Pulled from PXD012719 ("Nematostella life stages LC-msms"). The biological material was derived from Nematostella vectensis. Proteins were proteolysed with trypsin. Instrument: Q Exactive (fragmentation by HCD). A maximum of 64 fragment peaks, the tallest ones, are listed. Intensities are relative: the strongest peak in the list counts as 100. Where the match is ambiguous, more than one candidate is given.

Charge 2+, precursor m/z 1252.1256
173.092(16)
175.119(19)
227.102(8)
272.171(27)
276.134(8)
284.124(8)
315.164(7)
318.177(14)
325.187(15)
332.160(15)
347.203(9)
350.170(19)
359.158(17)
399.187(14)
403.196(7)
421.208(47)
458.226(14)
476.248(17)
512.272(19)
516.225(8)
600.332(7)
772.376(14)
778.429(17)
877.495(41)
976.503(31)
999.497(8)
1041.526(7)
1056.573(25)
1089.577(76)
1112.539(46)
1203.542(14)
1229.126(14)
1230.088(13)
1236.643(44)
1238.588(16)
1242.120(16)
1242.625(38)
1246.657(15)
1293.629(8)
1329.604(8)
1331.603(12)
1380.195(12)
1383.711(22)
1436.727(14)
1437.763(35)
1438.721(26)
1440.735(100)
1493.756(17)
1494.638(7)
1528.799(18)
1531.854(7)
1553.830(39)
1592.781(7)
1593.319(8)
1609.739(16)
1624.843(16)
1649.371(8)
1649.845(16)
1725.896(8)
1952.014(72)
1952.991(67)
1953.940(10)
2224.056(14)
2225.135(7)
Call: TTFAMPETAIGFFPDVGGAHALPR (firm)
Mods: none
Formula: C115H171N29O32S
Precursor error: +0.0 ppm
Share of listed intensity explained: 50%
Protein: 3-hydroxyisobutyryl-CoA hydrolase, mitochondrial (NEMVEDRAFT_v1g158887, A7RHZ5)
Residues: 163-186
Protein's organism: Nematostella vectensis
Neutral mass: 2502.237 Da
Annotated peaks: 173.092 = internal TA, 175.119 = y1, 227.102 = internal PE, 272.171 = y2, 332.160 = b3-H2O, 350.170 = b3, 399.187 = internal PETA, 403.196 = b4-H2O, 421.208 = b4, 512.272 = internal PETAI, 778.429 = y8, 877.495 = y9, 976.503 = y19^2, 1089.577 = y11, 1236.643 = y12, 1383.711 = y13, 1440.735 = y14, 1553.830 = y15, 1624.843 = y16, 1725.896 = y17, 1952.014 = y19